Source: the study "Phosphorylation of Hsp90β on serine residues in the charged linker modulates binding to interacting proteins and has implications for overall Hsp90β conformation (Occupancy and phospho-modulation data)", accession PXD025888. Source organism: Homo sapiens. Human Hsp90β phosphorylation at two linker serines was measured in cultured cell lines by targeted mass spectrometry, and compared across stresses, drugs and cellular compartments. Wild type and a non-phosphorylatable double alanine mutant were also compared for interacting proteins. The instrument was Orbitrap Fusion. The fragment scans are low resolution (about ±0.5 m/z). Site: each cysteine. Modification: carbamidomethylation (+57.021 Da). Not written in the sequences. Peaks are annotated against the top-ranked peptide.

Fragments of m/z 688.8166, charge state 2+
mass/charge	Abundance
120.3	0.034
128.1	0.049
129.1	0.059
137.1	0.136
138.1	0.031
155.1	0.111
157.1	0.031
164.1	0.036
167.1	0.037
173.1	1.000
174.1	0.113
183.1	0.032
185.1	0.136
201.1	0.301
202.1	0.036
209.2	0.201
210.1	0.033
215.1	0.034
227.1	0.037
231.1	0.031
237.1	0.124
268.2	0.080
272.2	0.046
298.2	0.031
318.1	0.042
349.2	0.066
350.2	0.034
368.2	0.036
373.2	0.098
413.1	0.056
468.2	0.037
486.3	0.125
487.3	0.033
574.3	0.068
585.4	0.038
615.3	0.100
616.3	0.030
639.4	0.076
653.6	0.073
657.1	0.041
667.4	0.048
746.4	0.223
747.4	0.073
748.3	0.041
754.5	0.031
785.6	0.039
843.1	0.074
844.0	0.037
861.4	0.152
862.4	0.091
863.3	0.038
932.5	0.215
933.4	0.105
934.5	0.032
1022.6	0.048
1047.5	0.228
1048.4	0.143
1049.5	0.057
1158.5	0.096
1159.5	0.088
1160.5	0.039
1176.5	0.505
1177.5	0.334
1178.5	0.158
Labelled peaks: 185.1 is y1+ +R(+10), 272.2 is y2+ +S, 373.2 is y3+ +T, 486.3 is y4+ +L, 615.3 is y5+ +E, 746.4 is y6+ +M, 861.4 is y7+ +D, 932.5 is y8+ +A, 1047.5 is y9+ +D, 1176.5 is y10+ +E, 201.1 is b2+ +TV, 167.1 is y1-H2O+, 468.2 is y4-H2O+, 1158.5 is y10-H2O+, 183.1 is b2-H2O+, 173.1 is a2+, 487.3 is y4+ 13C, 616.3 is y5+ 13C, 747.4 is y6+ 13C, 862.4 is y7+ 13C, 933.4 is y8+ 13C, 1048.4 is y9+ 13C, 1177.5 is y10+ 13C
Rank 1: TVEDADMELTSR(+10), probability 99%
Mods: a heavy SILAC label on R12
Elemental formula: C48[13C]6H91N11[15N]4O24S
Calculated mass: 1375.6165 Da
Share of listed intensity explained: 63%
Cleavages seen: 10 of 11
Protein match: Anaphase-promoting complex subunit 5 (ANAPC5, Q9UJX4)
Protein's organism: Homo sapiens
Residues whose order the peaks leave open: T1-V2